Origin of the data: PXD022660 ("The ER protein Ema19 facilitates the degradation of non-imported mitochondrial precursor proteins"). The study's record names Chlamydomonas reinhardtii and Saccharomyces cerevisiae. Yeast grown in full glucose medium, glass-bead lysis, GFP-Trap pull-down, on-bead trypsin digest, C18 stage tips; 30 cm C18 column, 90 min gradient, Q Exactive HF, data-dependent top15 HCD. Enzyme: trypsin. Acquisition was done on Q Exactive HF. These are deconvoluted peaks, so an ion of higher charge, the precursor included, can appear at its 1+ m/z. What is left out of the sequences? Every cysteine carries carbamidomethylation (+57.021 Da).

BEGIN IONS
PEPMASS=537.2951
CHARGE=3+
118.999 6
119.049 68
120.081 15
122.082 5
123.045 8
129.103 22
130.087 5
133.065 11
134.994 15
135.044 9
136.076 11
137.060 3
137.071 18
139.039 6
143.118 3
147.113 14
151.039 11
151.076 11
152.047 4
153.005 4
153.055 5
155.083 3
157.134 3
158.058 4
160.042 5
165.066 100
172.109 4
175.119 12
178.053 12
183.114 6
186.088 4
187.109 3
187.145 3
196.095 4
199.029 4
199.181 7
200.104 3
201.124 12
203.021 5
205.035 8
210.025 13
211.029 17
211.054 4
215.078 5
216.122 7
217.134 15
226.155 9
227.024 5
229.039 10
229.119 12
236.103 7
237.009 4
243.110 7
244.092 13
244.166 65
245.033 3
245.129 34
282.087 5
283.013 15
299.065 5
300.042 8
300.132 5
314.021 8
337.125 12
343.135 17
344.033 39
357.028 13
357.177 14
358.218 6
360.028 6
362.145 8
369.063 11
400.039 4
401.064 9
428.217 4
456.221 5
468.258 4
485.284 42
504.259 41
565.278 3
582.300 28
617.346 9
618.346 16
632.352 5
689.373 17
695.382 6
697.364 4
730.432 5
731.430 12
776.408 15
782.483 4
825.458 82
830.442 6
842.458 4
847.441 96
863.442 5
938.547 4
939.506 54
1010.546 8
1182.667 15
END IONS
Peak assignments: 120.081 [imm(F)], 129.103 [y1-H2O+], 130.087 [y1-NH3+], 147.113 [y1+], 201.124 [a2+], 226.155 [y2-H2O+], 229.119 [b2+], 244.166 [y2+], 357.177 [b3+], 428.217 [b4+], 617.346 [b11-H2O++], 618.346 [y11-H2O++], 825.458 [y7+], 938.547 [y8+], 1182.667 [y10+]
Top candidate: LDQAPFIPNVRDPK [almost certain, 99%]
Modifications: none
Error: +0.7 ppm
Measured neutral mass: 1608.863 Da
Order not shown by the fragments: L1-D2, P5-F6, P8-D12